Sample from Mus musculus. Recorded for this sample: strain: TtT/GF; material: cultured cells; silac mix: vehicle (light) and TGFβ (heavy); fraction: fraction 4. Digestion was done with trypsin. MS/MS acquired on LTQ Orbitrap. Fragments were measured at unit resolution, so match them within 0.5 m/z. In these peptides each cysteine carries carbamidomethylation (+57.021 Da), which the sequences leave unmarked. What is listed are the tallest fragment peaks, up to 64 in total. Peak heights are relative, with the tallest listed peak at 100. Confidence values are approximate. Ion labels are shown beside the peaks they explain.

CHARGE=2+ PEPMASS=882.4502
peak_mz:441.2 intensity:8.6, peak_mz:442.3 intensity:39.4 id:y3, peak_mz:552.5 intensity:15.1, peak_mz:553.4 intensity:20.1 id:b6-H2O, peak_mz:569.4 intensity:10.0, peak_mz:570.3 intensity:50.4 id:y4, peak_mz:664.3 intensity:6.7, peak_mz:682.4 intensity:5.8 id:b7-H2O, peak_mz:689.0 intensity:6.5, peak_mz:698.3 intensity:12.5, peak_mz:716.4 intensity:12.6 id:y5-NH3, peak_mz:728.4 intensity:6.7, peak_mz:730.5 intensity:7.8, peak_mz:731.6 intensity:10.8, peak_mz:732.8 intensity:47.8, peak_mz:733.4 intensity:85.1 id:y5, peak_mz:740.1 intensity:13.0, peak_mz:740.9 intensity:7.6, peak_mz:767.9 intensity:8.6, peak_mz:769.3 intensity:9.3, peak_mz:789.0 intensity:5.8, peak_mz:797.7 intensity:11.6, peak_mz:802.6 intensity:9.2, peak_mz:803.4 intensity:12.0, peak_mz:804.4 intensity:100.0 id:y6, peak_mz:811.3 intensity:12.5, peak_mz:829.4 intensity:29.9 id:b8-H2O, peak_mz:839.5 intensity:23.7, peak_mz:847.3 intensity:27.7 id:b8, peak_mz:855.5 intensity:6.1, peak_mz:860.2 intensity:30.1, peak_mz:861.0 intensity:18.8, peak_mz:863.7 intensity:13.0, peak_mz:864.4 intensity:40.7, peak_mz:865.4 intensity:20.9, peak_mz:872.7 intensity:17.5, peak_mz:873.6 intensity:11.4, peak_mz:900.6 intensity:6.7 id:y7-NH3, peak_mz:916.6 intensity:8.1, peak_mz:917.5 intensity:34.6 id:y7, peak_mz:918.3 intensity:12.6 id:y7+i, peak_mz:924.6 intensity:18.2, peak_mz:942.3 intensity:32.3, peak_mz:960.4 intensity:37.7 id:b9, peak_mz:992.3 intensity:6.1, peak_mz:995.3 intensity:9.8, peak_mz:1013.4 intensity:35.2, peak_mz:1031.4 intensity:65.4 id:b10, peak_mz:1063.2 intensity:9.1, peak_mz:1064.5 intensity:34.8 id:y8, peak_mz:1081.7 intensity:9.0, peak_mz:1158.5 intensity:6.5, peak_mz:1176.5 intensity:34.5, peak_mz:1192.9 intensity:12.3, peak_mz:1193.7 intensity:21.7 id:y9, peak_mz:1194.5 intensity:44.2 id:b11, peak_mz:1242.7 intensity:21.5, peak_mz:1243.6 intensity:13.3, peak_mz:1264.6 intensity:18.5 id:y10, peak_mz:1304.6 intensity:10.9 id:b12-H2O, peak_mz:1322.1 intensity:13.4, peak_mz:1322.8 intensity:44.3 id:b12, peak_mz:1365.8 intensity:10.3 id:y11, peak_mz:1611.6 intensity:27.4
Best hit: LALTTAEFLAYQCEK[Label:13C(6)], probability 99%
PTMs: a heavy SILAC label on K15
Bonds covered: 9 of 14
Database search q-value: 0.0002
Residues the ladder does not order: L1-T4, C13-K15